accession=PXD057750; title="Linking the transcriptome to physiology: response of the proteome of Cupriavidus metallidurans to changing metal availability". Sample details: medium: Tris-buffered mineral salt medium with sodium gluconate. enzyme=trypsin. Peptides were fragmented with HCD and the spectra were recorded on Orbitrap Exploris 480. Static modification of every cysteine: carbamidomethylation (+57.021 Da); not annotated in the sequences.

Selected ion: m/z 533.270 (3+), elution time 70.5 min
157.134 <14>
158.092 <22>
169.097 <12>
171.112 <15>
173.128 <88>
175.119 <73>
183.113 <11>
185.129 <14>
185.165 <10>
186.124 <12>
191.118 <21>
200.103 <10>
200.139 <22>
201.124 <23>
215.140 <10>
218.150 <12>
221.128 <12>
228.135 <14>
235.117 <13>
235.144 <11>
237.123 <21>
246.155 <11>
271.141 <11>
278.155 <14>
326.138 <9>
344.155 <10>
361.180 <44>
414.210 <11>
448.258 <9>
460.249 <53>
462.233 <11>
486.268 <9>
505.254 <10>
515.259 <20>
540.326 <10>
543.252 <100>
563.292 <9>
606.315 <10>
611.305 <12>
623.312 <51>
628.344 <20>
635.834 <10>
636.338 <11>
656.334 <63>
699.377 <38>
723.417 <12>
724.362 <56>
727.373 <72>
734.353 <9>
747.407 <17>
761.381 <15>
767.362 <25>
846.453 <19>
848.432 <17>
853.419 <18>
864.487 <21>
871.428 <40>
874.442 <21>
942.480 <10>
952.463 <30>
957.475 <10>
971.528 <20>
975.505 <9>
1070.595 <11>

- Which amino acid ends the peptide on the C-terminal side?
  Arginine, i.e. R.

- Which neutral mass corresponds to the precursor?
  Applying (m/z − 1.00728) × 3 yields 1596.788 Da.

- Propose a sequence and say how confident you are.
  REGAELAFTYVGER - very high

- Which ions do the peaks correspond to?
  175.119 [y1]; 361.180 [y3]; 460.249 [y4]; 623.312 [y5]; 724.362 [y6]; 871.428 [y7]; 942.480 [y8]; 414.210 [b4]; 543.252 [b5]; 656.334 [b6]; 727.373 [b7]; 874.442 [b8]; 158.092 [y1-NH3]; 344.155 [y3-NH3]; 853.419 [y7-H2O]; 957.475 [b9-H2O]; 515.259 [a5]; 628.344 [a6]; 699.377 [a7]; 157.134 [LA-CO internal]; 185.129 [LA internal]

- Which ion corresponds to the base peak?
  The peak at m/z 543.252 is the ion b5, which here means the first 5 residues (REGAE), charge 1+.

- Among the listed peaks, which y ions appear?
  y1, y3, y4, y5, y6, y7 and y8.

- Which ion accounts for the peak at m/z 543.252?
  m/z 543.252 is due to b5, that is, the first 5 residues (REGAE), charge 1+.